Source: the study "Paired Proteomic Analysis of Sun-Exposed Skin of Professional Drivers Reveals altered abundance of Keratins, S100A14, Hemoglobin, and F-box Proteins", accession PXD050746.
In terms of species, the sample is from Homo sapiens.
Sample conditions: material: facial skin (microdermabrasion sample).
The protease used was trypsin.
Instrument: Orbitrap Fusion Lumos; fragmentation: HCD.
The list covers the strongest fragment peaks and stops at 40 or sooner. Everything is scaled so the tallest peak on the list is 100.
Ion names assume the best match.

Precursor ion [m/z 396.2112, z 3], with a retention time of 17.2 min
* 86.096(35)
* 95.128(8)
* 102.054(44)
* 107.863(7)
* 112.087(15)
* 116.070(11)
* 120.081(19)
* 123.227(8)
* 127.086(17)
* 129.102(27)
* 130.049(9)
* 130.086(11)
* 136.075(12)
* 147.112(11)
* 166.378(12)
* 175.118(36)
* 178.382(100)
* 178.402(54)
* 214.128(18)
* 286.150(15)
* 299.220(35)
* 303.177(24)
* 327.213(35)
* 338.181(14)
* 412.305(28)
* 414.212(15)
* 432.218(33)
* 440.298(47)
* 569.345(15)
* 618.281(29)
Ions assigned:
175.118  y1
303.177  y2
432.218  y3
618.281  y5
214.128  b1
327.213  b2
440.298  b3
569.345  b4
286.150  y2-NH3
414.212  y3-H2O
299.220  a2
412.305  a3
86.096  imm L/I
102.054  imm E
112.087  imm R-NH3
Best match: [Carbamidomethyl]-RLLEGEEQR (0.85) or anything else (0.15)
Mods: carbamidomethylation on the N-terminus
Monoisotopic mass: 1185.6102 Da
Intensity explained: 57%
Order taken from the database: G5-E6